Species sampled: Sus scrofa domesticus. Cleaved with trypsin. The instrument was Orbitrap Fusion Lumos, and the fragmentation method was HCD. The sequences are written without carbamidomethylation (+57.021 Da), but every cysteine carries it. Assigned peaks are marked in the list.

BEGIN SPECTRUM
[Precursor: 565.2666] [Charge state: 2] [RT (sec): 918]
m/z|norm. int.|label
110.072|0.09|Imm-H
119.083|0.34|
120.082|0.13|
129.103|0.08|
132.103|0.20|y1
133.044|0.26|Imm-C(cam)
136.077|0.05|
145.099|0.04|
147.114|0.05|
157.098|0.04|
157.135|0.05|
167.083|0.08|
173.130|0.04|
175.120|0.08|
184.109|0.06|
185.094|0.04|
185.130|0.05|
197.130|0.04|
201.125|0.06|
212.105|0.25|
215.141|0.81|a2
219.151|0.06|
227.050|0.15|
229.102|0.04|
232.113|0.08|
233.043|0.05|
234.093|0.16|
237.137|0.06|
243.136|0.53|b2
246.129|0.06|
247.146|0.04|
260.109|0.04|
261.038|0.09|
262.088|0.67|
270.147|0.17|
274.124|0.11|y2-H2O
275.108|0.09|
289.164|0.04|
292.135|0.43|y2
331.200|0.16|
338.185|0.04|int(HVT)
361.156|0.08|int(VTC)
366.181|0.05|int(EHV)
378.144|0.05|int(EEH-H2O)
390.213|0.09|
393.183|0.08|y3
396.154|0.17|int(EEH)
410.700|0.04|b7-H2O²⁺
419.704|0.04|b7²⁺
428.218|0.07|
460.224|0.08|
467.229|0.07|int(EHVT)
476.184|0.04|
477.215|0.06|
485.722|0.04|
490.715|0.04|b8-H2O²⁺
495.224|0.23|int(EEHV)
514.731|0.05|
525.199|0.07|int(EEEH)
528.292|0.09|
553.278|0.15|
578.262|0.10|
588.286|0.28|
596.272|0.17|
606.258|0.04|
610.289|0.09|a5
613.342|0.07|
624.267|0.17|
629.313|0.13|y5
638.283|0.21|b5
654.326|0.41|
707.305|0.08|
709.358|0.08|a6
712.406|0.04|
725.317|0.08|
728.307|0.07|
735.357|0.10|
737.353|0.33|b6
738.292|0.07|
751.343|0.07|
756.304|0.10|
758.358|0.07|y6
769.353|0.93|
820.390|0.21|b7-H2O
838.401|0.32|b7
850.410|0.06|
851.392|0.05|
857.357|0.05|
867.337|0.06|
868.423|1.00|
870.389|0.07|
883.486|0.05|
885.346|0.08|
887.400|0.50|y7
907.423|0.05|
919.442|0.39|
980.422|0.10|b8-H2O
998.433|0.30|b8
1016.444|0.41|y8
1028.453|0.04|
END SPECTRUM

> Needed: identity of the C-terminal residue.
L/I, that is, leucine or isoleucine.

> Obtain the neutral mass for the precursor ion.
The value is 1128.519 Da, the product of (m/z − 1.00728) and 2.

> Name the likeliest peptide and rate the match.
LEEEHVTCL
How sure: 0.99

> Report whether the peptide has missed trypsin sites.
No.